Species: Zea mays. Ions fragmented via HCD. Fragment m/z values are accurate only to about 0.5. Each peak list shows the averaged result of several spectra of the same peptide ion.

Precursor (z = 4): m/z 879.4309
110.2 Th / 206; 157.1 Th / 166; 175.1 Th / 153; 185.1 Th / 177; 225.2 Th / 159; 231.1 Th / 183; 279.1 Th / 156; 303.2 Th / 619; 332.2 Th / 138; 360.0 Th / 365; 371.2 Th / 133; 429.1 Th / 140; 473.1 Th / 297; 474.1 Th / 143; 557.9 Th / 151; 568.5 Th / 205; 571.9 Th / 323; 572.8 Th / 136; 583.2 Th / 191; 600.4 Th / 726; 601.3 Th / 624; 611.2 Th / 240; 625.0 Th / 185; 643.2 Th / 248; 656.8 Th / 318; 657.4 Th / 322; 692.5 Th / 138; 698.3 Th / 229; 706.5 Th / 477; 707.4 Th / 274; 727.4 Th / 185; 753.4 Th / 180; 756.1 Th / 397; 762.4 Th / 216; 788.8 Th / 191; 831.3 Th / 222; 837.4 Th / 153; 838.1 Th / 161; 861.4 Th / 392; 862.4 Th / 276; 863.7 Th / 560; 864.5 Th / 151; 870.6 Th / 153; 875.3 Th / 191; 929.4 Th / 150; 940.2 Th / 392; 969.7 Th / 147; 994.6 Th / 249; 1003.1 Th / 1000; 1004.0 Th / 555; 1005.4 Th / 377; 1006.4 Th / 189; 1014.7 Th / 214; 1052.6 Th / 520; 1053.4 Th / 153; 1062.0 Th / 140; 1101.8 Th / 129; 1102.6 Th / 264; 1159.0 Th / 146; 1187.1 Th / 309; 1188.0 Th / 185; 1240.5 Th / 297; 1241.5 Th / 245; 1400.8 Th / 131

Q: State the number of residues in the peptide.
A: Residue count: 32.

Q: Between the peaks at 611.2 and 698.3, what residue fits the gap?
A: Difference 87.1, in line with serine (S) (residue mass 87.0).

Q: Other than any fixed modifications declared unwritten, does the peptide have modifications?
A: Yes. Modification(s): oxidation on M3.

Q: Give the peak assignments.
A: {"175.1": "y1", "303.2": "y2", "762.4": "y6", "861.4": "y7", "1240.5": "y10", "788.8": "y13(2+)", "1003.1": "y17(2+)", "1052.6": "y18(2+)", "1101.8": "y19(2+)", "1159.0": "y20(2+)", "1187.1": "y21(2+)", "940.2": "y25(3+)", "1014.7": "y27(3+)", "1062.0": "y29(3+)", "185.1": "b2", "332.2": "b3", "611.2": "b6", "698.3": "b7", "571.9": "b11(2+)", "600.4": "b12(2+)", "656.8": "b13(2+)", "706.5": "b14(2+)", "756.1": "b15(2+)", "831.3": "b24(3+)", "583.2": "a6", "157.1": "a2 or y1-H2O", "1005.4": "b10 or b20(2+)", "110.2": "H immonium", "862.4": "y7 M+1", "1241.5": "y10 M+1"}

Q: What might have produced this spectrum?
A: ALM[Oxidation]AAHSPPLHGLVVPSEDAHQSEYVSEQDKR (prob. 0.99)

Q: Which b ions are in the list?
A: b2, b3, b6, b7, b11, b12, b13, b14, b15 and b24.

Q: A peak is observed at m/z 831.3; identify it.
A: The identity of the m/z 831.3 peak is b24(3+): the first 24 residues (ALMAAHSPPLHGLVVPSEDAHQSE), charge 3+.